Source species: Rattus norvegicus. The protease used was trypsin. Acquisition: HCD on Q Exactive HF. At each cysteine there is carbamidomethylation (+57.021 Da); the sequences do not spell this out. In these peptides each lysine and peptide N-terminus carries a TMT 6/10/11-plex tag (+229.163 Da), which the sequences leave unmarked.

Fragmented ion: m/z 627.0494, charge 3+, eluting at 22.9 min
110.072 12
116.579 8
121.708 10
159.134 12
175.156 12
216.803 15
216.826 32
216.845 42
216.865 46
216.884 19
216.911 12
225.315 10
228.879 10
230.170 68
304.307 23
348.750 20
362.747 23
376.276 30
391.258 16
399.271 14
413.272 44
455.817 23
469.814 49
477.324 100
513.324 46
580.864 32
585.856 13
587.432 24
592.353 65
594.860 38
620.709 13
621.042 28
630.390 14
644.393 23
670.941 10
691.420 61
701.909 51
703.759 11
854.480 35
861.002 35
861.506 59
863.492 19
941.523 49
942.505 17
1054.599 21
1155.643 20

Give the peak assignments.
y1 (376.28); y2 (477.32); y3 (592.35); y4 (691.42); y5 (854.48); y6 (941.52); y7 (1054.60); y8 (1155.64); b1 (587.43); b2^2 (362.75); b3^2 (413.27); b4^2 (469.81); b5^2 (513.32); b6^2 (594.86); b7^2 (644.39); b8^2 (701.91); b6-H2O^2 (585.86); precursor-H2O^3 (621.04); imm(H) (110.07); whole tag (230.17)

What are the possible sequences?
* KHTLSYVDTK | near certain

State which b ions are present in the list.
b1, b2, b3, b4, b5, b6, b7 and b8.

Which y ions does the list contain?
y1, y2, y3, y4, y5, y6, y7 and y8.

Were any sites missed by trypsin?
1: after K1.